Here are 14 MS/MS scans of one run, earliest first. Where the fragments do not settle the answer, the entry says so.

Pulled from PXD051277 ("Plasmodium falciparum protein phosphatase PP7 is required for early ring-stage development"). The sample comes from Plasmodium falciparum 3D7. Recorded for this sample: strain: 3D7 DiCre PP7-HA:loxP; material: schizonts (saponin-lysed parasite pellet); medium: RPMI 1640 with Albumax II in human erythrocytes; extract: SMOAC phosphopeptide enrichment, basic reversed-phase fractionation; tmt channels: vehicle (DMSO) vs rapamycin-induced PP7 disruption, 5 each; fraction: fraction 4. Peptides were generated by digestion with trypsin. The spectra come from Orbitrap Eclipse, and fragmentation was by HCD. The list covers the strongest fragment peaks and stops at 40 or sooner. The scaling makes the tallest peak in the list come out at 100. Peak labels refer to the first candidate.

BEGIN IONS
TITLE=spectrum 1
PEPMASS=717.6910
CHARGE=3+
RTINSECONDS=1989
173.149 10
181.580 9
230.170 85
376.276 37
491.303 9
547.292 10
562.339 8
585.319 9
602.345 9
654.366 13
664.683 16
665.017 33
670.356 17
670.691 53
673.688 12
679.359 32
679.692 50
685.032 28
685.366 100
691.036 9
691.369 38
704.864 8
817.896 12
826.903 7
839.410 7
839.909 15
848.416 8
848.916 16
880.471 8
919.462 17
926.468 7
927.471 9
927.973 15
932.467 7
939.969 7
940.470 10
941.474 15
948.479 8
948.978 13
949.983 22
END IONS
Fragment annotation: 376.28 y1 | 491.30 y2 | 654.37 y3 | 602.35 b3 | 880.47 y5-17 | 585.32 b3-17 | 839.41 b13-98(2+) | 685.03 precursor-98(3+) | 230.17 tag ion
Peptide: (tmt)-TRDT(ph)SNNGVSRYDK(tmt)
Certainty: possible
Competing matches: (tmt)-TRDTS(ph)NNGVSRYDK(tmt) [possible]

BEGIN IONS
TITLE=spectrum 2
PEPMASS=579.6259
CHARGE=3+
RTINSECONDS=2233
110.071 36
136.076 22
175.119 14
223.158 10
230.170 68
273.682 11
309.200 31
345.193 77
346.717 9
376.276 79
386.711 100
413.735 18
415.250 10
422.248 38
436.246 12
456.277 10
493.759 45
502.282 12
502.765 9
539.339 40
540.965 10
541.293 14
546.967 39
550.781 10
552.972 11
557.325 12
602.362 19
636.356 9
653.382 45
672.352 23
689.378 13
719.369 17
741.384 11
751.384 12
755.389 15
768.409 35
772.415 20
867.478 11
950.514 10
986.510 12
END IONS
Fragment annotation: 376.28 y1 | 539.34 y2 | 653.38 y3 | 768.41 y4 | 867.48 y5 | 689.38 b4 | 345.19 b4(2+) | 636.36 y3-17 | 751.38 y4-17 | 950.51 y6-98 | 456.28 b2-17 | 557.33 b3-17 | 672.35 b4-17 | 772.42 b5-98 | 386.71 b5-98(2+) | 436.25 b6-98(2+) | 986.51 b7-98 | 493.76 b7-98(2+) | 550.78 b8-98(2+) | 546.97 precursor-98(3+) | 136.08 immonium Y | 230.17 tag ion
Peptide: (tmt)-RSTDT(ph)VDNYK(tmt)
Certainty: confident
Competing matches: -
Elemental formula: C65[13C]8H120N17[15N]2O27P
Calculated mass: 1735.8548 Da
Matched intensity: 70%
Cleavages seen: 6 of 9

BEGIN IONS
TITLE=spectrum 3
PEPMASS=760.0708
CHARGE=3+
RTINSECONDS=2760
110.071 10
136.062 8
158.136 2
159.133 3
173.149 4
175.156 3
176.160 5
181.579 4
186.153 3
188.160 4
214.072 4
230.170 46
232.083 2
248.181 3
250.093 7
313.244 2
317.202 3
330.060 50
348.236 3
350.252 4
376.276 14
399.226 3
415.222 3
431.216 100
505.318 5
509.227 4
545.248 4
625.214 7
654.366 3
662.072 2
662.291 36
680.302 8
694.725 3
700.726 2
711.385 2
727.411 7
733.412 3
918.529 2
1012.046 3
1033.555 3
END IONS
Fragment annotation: 376.28 y1 | 505.32 y2 | 918.53 b4 | 1033.56 b5 | 727.41 precursor-98(3+) | 230.17 tag ion
Peptide: (tmt)-TK(tmt)DDDT(ph)SK(tmt)DEK(tmt)
Certainty: possible
Competing matches: (tmt)-TK(tmt)DDDTS(ph)K(tmt)DEK(tmt) [possible]

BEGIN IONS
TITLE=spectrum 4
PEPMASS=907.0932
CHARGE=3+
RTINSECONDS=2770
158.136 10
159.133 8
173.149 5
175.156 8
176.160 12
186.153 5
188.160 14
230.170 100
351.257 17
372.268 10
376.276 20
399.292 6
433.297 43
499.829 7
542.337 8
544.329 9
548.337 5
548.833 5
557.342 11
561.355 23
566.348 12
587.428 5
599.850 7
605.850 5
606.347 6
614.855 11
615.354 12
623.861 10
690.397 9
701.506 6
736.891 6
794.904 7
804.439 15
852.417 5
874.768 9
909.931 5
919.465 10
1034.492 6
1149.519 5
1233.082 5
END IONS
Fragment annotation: 376.28 y1 | 433.30 y2 | 561.36 y3 | 690.40 y4 | 804.44 y5 | 919.47 y6 | 1034.49 y7 | 1149.52 y8 | 587.43 b1 | 372.27 b2(2+) | 544.33 y3-17 | 499.83 b5-98(2+) | 557.34 b6-98(2+) | 614.86 b7-98(2+) | 736.89 b9-98(2+) | 230.17 tag ion | 615.35 b7-98(2+) 13C
Peptide: (tmt)-K(tmt)RVSS(ph)DDEDDDDNEQGK(tmt)
Certainty: likely
Competing matches: (tmt)-K(tmt)RVS(ph)SDDEDDDDNEQGK(tmt) [unlikely]

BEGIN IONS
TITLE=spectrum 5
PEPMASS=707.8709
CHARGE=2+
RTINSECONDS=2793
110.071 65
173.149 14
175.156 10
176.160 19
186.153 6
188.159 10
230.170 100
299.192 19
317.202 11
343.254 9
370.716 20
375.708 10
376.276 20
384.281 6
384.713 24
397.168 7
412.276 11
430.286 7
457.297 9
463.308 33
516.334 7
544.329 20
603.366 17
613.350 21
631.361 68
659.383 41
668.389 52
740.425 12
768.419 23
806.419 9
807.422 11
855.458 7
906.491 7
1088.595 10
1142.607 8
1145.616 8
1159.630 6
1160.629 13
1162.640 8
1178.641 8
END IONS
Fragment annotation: 376.28 y1 | 463.31 y2 | 806.42 y5 | 397.17 b1 | 412.28 b2-98 | 230.17 tag ion
Peptide: (tmt)-S(ph)LVNNDSK(tmt)
Certainty: probable
Competing matches: -
Elemental formula: C51[13C]8H102N13[15N]2O22P
Calculated mass: 1413.7271 Da
Matched intensity: 24%
Cleavages seen: 4 of 7

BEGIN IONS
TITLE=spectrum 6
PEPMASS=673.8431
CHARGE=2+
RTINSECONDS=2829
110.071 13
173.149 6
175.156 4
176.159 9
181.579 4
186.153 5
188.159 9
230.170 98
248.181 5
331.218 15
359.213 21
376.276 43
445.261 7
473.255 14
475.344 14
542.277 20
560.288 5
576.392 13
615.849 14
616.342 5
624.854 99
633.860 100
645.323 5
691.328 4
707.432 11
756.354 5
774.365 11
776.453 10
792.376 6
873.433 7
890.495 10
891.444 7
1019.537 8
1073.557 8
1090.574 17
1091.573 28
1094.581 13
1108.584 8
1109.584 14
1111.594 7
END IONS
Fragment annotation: 376.28 y1 | 475.34 y2 | 576.39 y3 | 707.43 y4 | 359.21 b1 | 473.26 b2 | 776.45 y5-98 | 890.50 y6-98 | 542.28 b3-98 | 774.37 b5-98 | 873.43 b6-98 | 331.22 a1 | 445.26 a2 | 624.85 precursor-98(2+) | 230.17 tag ion
Peptide: (tmt)-ENS(ph)MTVK(tmt)
Certainty: likely
Competing matches: (tmt)-ENSMT(ph)VK(tmt) [unlikely]

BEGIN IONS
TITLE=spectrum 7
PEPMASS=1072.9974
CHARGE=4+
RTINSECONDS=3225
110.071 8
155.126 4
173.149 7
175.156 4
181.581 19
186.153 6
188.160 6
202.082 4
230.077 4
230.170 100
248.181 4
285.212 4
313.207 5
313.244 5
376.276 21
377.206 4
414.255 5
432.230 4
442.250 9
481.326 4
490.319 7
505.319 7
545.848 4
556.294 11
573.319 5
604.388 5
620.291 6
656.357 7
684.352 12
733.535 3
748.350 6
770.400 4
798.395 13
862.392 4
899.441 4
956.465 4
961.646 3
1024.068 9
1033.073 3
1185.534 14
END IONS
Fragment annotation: 376.28 y1 | 505.32 y2 | 604.39 y3 | 961.65 y4 | 481.33 y4(2+) | 545.85 y5(2+) | 377.21 b1 | 620.29 b3 | 748.35 b4 | 862.39 b5 | 442.25 b2-64 | 556.29 b3-64 | 684.35 b4-64 | 798.40 b5-64 | 230.17 tag ion
Peptide: (tmt)-M(ox)ENQNT(ph)GNDVNS(ph)GNSENAEK(tmt)SEQSEK(tmt)VEK(tmt)
Certainty: unlikely
Competing matches: (tmt)-M(ox)ENQNT(ph)GNDVNSGNS(ph)ENAEK(tmt)SEQSEK(tmt)VEK(tmt) [unlikely]; (tmt)-M(ox)ENQNT(ph)GNDVNSGNSENAEK(tmt)S(ph)EQSEK(tmt)VEK(tmt) [unlikely]; (tmt)-M(ox)ENQNT(ph)GNDVNSGNSENAEK(tmt)SEQS(ph)EK(tmt)VEK(tmt) [unlikely]

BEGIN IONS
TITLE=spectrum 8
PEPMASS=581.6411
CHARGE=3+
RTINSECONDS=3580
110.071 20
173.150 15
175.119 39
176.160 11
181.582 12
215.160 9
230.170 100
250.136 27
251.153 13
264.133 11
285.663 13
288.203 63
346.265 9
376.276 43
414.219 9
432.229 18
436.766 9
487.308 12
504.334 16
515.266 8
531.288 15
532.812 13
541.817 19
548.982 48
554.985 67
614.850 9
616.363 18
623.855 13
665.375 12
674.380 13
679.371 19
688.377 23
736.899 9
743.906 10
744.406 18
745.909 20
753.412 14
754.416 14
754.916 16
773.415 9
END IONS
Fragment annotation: 175.12 y1 | 288.20 y2 | 531.29 y4 | 773.42 y6 | 616.36 y8(2+) | 414.22 b2-98 | 515.27 b3-98 | 436.77 b4-98(2+) | 614.85 b7-98(2+) | 679.37 b8-98(2+) | 548.98 precursor-98(3+) | 230.17 tag ion
Peptide: (tmt)-S(ph)DTK(tmt)LENEIR
Certainty: likely
Competing matches: (tmt)-SDT(ph)K(tmt)LENEIR [unlikely]

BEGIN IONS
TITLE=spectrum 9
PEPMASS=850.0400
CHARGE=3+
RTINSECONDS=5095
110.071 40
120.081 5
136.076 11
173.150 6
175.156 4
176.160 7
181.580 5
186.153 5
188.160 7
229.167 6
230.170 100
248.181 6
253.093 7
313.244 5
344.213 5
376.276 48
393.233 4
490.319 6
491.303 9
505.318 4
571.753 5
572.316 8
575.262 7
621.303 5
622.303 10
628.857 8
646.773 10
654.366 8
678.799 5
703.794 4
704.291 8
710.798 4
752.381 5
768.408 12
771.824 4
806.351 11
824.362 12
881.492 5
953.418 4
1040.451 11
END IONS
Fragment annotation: 376.28 y1 | 491.30 y2 | 654.37 y3 | 768.41 y4 | 881.49 y5 | 393.23 b1 | 622.30 b3 | 806.35 b5-98 | 953.42 b6-98 | 1040.45 b7-98 | 646.77 b9-98(2+) | 703.79 b10-98(2+) | 253.09 internal HD | 110.07 immonium H | 120.08 immonium F | 136.08 immonium Y | 230.17 tag ion
Peptide: (tmt)-YNDS(ph)DFSHDNYINYDK(tmt)
Certainty: possible
Competing matches: (tmt)-YNDSDFS(ph)HDNYINYDK(tmt) [possible]

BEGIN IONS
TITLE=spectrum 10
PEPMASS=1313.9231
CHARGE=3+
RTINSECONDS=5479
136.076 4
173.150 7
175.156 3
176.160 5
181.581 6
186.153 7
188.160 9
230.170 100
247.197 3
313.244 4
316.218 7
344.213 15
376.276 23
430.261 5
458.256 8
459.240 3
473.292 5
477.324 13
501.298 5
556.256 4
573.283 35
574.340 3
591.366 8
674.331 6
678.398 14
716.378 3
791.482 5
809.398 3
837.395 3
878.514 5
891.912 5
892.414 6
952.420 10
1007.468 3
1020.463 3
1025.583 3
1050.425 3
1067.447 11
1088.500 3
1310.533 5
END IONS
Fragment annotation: 376.28 y1 | 477.32 y2 | 591.37 y3 | 678.40 y4 | 791.48 y5 | 878.51 y6 | 1025.58 y7 | 344.21 b1 | 458.26 b2 | 573.28 b3 | 674.33 b4 | 837.40 b5 | 952.42 b6 | 1067.45 b7 | 1310.53 b9 | 891.91 b11(2+) | 1020.46 b13(2+) | 574.34 y3-17 | 556.26 b3-17 | 1050.43 b7-17 | 316.22 a1 | 430.26 a2 | 809.40 a5 | 473.29 internal DK(tmt) | 716.38 internal DQDK(tmt) | 136.08 immonium Y | 230.17 tag ion | 892.41 b11(2+) 13C
Peptide: (tmt)-NNDTYDDQDK(tmt)DEQYVDTDDS(ph)FSLSNTK(tmt)
Certainty: possible
Competing matches: (tmt)-NNDTYDDQDK(tmt)DEQY(ph)VDTDDSFSLSNTK(tmt) [unlikely]; (tmt)-NNDTYDDQDK(tmt)DEQYVDT(ph)DDSFSLSNTK(tmt) [unlikely]

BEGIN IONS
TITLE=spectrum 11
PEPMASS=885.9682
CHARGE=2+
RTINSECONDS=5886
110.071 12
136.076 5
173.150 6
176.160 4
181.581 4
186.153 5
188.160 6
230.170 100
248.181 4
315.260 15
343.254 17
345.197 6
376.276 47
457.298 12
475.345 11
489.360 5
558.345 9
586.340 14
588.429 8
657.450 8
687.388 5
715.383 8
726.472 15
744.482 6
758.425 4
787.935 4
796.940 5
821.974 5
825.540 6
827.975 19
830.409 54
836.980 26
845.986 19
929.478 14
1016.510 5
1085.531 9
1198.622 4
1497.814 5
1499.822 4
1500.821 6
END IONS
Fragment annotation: 376.28 y1 | 475.35 y2 | 588.43 y3 | 343.25 b1 | 457.30 b2 | 586.34 b3 | 715.38 b4 | 830.41 b5 | 929.48 b6 | 1016.51 b7 | 657.45 y4-98 | 744.48 y5-98 | 1085.53 b8-98 | 1198.62 b9-98 | 315.26 a1 | 558.35 a3 | 687.39 a4 | 836.98 precursor-98(2+) | 230.17 tag ion
Peptide: (tmt)-LNEEDVSS(ph)LVK(tmt)
Certainty: confident
Competing matches: -
Elemental formula: C68[13C]8H130N15[15N]2O28P
Calculated mass: 1769.9218 Da
Matched intensity: 71%
Cleavages seen: 10 of 10

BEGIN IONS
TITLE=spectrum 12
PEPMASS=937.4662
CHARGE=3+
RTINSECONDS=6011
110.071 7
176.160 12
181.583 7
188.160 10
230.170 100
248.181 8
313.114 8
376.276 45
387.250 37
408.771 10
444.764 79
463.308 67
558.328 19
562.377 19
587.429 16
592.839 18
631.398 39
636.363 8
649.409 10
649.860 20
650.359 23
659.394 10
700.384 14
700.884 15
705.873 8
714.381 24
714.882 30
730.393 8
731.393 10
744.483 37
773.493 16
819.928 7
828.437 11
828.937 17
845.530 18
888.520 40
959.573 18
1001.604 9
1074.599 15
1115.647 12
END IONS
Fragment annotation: 376.28 y1 | 463.31 y2 | 562.38 y3 | 587.43 b1 | 773.49 b3 | 387.25 b3(2+) | 888.52 b4 | 444.76 b4(2+) | 1001.60 b5 | 1115.65 b6 | 558.33 b6(2+) | 631.40 y4-98 | 744.48 y5-98 | 845.53 y6-98 | 959.57 y7-98 | 1074.60 y8-98 | 592.84 b7-98(2+) | 649.86 b8-98(2+) | 714.38 b9-98(2+) | 828.44 b11-98(2+) | 230.17 tag ion | 650.36 b8-98(2+) 13C | 714.88 b9-98(2+) 13C | 828.94 b11-98(2+) 13C
Peptide: (tmt)-K(tmt)ADDLNS(ph)NELDNTLS(ph)VSK(tmt)
Certainty: confident
Competing matches: -
Elemental formula: C104[13C]12H197N26[15N]3O46P2
Calculated mass: 2809.3756 Da
Matched intensity: 83%
Cleavages seen: 8 of 17

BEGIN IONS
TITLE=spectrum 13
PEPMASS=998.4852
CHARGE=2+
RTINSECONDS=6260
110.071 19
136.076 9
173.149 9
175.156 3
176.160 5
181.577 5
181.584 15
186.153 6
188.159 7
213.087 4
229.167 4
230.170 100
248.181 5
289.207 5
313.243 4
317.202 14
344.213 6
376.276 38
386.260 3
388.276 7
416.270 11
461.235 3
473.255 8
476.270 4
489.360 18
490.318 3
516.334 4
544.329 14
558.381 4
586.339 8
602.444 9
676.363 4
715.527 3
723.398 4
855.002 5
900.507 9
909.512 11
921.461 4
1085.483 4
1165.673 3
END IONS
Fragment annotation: 376.28 y1 | 489.36 y2 | 602.44 y3 | 715.53 y4 | 317.20 b1 | 416.27 b2 | 544.33 b3 | 289.21 a1 | 388.28 a2 | 516.33 a3 | 230.17 tag ion
Peptide: (tmt)-SVQC(cam)S(ph)NES(ph)IILK(tmt)
Certainty: confident
Competing matches: -
Elemental formula: C73[13C]8H142N18[15N]2O31P2S
Calculated mass: 1994.9555 Da
Matched intensity: 56%
Cleavages seen: 7 of 11

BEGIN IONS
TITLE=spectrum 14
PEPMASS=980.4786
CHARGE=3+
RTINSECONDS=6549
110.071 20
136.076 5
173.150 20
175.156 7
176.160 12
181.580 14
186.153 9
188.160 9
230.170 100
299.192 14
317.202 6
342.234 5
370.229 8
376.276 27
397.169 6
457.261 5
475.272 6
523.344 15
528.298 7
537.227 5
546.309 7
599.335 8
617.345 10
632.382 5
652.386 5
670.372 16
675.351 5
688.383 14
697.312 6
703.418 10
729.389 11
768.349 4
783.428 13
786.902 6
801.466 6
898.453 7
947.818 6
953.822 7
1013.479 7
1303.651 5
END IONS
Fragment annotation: 376.28 y1 | 523.34 y2 | 652.39 y3 | 783.43 y4 | 898.45 y5 | 1013.48 y6 | 729.39 y8(2+) | 786.90 y9(2+) | 397.17 b1 | 697.31 b5 | 768.35 b6 | 370.23 b2-98 | 457.26 b3-98 | 537.23 b3-18 | 528.30 b4-98 | 599.34 b5-98 | 670.37 b6-98 | 947.82 precursor-98(3+) | 675.35 internal DDSK(tmt) | 230.17 tag ion
Peptide: (tmt)-S(ph)ASAAAILEEDDSK(tmt)DDMEFK(tmt)
Certainty: likely
Competing matches: (tmt)-SASAAAILEEDDS(ph)K(tmt)DDMEFK(tmt) [unlikely]; (tmt)-SAS(ph)AAAILEEDDSK(tmt)DDMEFK(tmt) [unlikely]